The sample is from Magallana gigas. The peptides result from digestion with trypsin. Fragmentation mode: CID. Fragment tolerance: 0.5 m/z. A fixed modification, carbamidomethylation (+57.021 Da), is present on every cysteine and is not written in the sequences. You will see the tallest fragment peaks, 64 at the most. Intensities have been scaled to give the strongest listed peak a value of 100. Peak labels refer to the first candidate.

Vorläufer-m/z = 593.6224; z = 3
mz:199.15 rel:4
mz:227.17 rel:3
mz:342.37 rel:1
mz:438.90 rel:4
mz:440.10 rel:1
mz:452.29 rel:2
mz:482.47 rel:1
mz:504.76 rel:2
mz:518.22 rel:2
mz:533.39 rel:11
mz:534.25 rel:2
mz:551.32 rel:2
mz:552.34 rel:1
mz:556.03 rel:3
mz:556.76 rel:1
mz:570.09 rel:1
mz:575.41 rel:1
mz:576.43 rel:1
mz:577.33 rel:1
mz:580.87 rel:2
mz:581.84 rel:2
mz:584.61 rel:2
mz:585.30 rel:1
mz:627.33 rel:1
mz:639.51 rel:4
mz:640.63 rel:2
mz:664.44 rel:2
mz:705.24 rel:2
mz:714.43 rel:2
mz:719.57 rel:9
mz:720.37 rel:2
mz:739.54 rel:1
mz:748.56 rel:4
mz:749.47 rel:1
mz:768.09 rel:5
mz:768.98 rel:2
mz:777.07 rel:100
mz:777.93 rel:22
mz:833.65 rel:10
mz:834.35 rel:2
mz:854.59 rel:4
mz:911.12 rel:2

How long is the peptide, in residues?
15 residues.

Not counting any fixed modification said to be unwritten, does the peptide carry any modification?
No modifications to list.

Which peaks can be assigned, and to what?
[(199.15, "a2"), (227.17, "b2"), (533.39, "y9(2+)"), (556.03, "y14(3+)"), (580.87, "y10-18(2+)"), (639.51, "y11(2+)"), (719.57, "y12(2+)"), (777.07, "y13(2+)"), (833.65, "y14(2+)")]

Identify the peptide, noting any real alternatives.
LLDCVLGEDHGTFFR
How sure: secure
Could also be: none